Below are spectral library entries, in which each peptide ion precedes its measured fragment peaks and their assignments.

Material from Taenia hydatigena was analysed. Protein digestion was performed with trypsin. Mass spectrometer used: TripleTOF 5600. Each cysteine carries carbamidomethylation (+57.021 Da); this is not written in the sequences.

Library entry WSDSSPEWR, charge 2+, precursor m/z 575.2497
	130.065 / 15
	132.083 / 9
	156.079 / 5
	159.092 / 47 [W immonium]
	170.066 / 8
	175.121 / 10 [y1]
	227.107 / 7
	229.093 / 5
	229.109 / 5
	246.122 / 7 [a2]
	257.092 / 23
	274.120 / 14 [b2]
	315.178 / 4
	344.121 / 5
	344.176 / 7 [y2-NH3]
	354.109 / 12
	361.196 / 45 [y2]
	372.117 / 16
	389.142 / 11 [b3]
	413.186 / 4
	431.153 / 5
	441.147 / 6
	459.149 / 5
	472.222 / 5 [y3-H2O]
	476.182 / 5 [b4]
	490.301 / 4
	500.173 / 9
	518.186 / 5
	528.172 / 4
	528.197 / 4
	554.302 / 4
	555.304 / 5
	567.255 / 5
	570.257 / 7
	570.275 / 8 [y4-NH3]
	587.253 / 6
	587.289 / 8
	587.294 / 91 [y4]
	657.286 / 4 [y5-NH3]
	674.319 / 28 [y5]
	674.338 / 12
	725.331 / 5
	761.332 / 18
	761.359 / 60 [y6]
	772.318 / 4
	789.299 / 4 [b7]
	859.360 / 5 [y7-NH3]
	876.383 / 98 [y7]
	876.442 / 6
	877.402 / 13
	946.396 / 7 [y8-NH3]
	963.352 / 4
	963.412 / 100 [y8]
	963.449 / 7
	964.446 / 8
	973.391 / 5
	1003.401 / 6
	1019.419 / 6
	1096.453 / 4
	1104.461 / 6
	1114.454 / 11
	1132.469 / 30
	1149.493 / 64 [precursor]
	1149.660 / 7
Match probability: 99%

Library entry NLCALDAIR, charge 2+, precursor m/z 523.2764
	110.075 / 16
	120.079 / 22
	129.102 / 31
	147.115 / 12
	175.119 / 29 [y1]
	187.145 / 12
	200.139 / 39 [a2]
	201.125 / 43
	204.132 / 11
	228.133 / 13 [b2]
	229.117 / 14
	242.187 / 22
	246.154 / 12
	249.126 / 16
	260.149 / 15
	262.120 / 12
	270.181 / 16
	272.181 / 16
	277.118 / 19
	288.207 / 14 [y2]
	299.185 / 16
	358.160 / 16
	359.244 / 27 [y3]
	361.182 / 12
	362.195 / 12
	388.174 / 13
	460.256 / 16
	474.268 / 39 [y4]
	497.224 / 15
	504.273 / 13
	507.291 / 11
	517.289 / 11
	543.307 / 22
	544.269 / 13
	548.270 / 12
	587.344 / 37 [y5]
	620.367 / 11
	623.323 / 12
	641.367 / 15 [y6-NH3]
	658.365 / 27
	658.385 / 63 [y6]
	663.322 / 12
	669.386 / 12
	690.358 / 21
	737.309 / 15
	746.335 / 13
	770.440 / 14
	774.373 / 11
	776.396 / 57
	783.394 / 13
	797.397 / 12
	801.405 / 12 [y7-NH3]
	814.393 / 29
	818.417 / 85 [y7]
	818.448 / 57
	820.379 / 19
	845.442 / 12
	889.488 / 20
	941.496 / 18
	942.467 / 14
	942.519 / 12
	1027.539 / 23
	1029.600 / 11
	1045.541 / 100 [precursor]
Match probability: 99%

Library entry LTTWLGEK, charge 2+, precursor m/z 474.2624
	125.108 / 1
	129.105 / 2
	130.086 / 2 [y1-NH3]
	142.123 / 5
	147.114 / 3 [y1]
	152.108 / 2
	159.092 / 3 [W immonium]
	169.134 / 2
	187.144 / 13 [a2]
	197.128 / 4 [b2-H2O]
	215.139 / 15 [b2]
	255.148 / 1
	258.143 / 2 [y2-H2O]
	260.139 / 5 [internal TW-CO]
	270.119 / 1
	272.172 / 2
	276.155 / 2 [y2]
	288.134 / 6 [internal TW]
	298.176 / 4 [b3-H2O]
	300.167 / 1
	315.166 / 1 [y3-H2O]
	325.164 / 1
	333.176 / 18 [y3]
	353.160 / 2
	367.197 / 2 [y6^2]
	371.169 / 2
	389.176 / 1
	401.213 / 1
	428.248 / 1 [y4-H2O]
	446.260 / 22 [y4]
	458.235 / 2
	484.253 / 2 [b4-H2O]
	541.276 / 1
	587.281 / 1
	632.336 / 24 [y5]
	633.356 / 2
	652.306 / 1
	676.338 / 2
	715.374 / 3
	715.376 / 3 [y6-H2O]
	733.381 / 100 [y6]
	781.377 / 2
	798.381 / 1
	798.409 / 8
	798.412 / 8
	816.427 / 3 [y7-H2O]
	834.430 / 45
	834.434 / 1 [y7]
	844.419 / 10
	885.474 / 1
	894.468 / 2
	911.492 / 25
	929.504 / 10
	947.514 / 29 [precursor]
Match probability: 99%